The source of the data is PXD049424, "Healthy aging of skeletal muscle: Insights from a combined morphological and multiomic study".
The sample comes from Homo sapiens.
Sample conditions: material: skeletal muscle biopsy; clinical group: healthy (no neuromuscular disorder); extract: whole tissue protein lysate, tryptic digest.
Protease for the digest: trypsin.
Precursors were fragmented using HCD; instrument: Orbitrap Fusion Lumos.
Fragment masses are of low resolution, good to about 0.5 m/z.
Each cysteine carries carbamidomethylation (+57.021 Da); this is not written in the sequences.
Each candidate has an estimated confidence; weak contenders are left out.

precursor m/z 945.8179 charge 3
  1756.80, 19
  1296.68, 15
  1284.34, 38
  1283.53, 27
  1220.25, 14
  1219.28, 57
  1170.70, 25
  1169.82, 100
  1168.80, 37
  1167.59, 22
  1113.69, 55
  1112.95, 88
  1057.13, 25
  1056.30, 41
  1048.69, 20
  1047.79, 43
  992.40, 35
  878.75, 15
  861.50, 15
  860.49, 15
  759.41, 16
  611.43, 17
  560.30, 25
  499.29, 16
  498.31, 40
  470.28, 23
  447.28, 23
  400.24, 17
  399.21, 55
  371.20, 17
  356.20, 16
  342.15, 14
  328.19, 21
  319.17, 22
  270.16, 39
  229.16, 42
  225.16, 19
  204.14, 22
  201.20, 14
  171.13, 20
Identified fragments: 1169.82 y21++; 1112.95 y20++; 1219.28 y22++; 399.21 b4; 1056.30 y19++; 498.31 b5; 270.16 b3; 992.40 y18++; 1283.53 y23++; 560.30 y5; 470.28 a5; 447.28 y4; 1167.59 y11; 204.14 y2; 319.17 y3; 171.13 b2; 611.43 b6; 371.20 a4; 400.24 b4 isotope; 759.41 y7; 499.29 b5 isotope; 878.75 y16++; 860.49 y8; 1296.68 b12
Ranking:
  GLVEVIIQN[Deamidated]LSEEDKGSYTAQLQDGK | 0.25
  GLVEVIIQNLSEEDKGSYTAQ[Deamidated]LQDGK | 0.20
  GLVEVIIQ[Deamidated]NLSEEDKGSYTAQLQDGK | 0.05
  something unlisted | 0.50
Observed mass: 2834.432 Da